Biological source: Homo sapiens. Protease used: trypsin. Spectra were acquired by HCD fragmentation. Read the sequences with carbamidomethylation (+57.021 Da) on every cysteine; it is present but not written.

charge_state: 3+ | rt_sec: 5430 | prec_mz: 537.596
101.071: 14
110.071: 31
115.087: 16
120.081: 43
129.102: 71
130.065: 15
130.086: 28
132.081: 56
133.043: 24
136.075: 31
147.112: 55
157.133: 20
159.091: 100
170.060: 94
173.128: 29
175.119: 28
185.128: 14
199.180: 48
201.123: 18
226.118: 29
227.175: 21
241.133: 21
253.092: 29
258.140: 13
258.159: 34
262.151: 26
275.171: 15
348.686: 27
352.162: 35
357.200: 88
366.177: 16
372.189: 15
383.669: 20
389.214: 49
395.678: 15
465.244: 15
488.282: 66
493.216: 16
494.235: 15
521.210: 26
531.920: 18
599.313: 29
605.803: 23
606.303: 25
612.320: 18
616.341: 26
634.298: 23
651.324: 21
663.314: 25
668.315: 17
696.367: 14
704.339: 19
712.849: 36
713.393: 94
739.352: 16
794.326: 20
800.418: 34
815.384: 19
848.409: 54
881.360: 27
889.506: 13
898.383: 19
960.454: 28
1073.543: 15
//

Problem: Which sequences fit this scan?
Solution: {"WVDHLCSPQVNQK": "99%"}

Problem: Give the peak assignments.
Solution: 101.07 (imm. Q), 110.07 (imm. H), 129.10 (y1-H2O), 130.09 (y1-NH3), 133.04 (imm. C(cam)), 147.11 (y1), 159.09 (imm. W), 226.12 (int(PQ)), 253.09 (int(DH)), 258.16 (a2), 275.17 (y2), 348.69 (y6-NH3++), 352.16 (int(VDH)), 357.20 (y6++), 366.18 (int(DHL)), 372.19 (y3-NH3), 389.21 (y3), 465.24 (int(VDHL)), 488.28 (y4), 531.92 (precursor-NH3+++), 599.31 (y5-NH3), 605.80 (y10++), 606.30 (y10++ isotope), 616.34 (y5), 651.32 (b5), 663.31 (y11++), 696.37 (y6-NH3), 704.34 (y12-NH3++), 712.85 (y12++), 713.39 (y6), 800.42 (y7), 898.38 (b7), 960.45 (y8), 1073.54 (y9)